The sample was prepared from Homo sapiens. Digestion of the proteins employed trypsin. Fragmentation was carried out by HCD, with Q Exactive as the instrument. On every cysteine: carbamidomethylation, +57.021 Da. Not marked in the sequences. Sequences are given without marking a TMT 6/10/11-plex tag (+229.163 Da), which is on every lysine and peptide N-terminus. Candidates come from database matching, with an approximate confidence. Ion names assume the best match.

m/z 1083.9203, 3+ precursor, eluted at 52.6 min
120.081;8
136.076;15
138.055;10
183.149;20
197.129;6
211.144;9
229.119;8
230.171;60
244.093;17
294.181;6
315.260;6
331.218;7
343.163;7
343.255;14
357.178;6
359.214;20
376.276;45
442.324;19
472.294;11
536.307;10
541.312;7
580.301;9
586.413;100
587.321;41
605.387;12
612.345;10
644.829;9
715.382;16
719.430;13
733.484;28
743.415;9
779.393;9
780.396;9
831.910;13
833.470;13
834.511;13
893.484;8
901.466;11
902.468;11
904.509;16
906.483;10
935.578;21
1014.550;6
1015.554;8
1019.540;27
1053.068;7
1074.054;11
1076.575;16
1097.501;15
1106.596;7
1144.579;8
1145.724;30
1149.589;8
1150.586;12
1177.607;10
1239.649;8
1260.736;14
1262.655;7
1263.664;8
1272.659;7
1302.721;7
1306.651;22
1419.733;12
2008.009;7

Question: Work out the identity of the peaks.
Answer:
y1 376.276
y3 586.413
y4 733.484
y6 935.578
y8 1145.724
y9 1260.736
b1 343.255
b2 442.324
b3 605.387
b4 719.430
b5 833.470
b6 904.509
b7 1019.540
b9 1177.607
b10 1306.651
b11 1419.733
a1 315.260
int(PI-28) 183.149
int(PI) 211.144
int(EV) 229.119
int(NE) 244.093
int(NEV) 343.163
int(EIN) 357.178
imm(F) 120.081
imm(Y) 136.076
cleaved tag 230.171

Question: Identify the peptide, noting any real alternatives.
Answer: IVYNNADGTEINEVEVDPITTFPLK [99%]

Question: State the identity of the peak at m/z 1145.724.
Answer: m/z 1145.724 represents y8, namely the last 8 residues (PITTFPLK), charge 1+.

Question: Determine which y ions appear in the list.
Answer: y1, y3, y4, y6, y8 and y9.

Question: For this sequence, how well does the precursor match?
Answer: Error +5.2 ppm vs. calculated m/z 1083.9147.

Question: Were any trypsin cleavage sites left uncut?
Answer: Count: 0.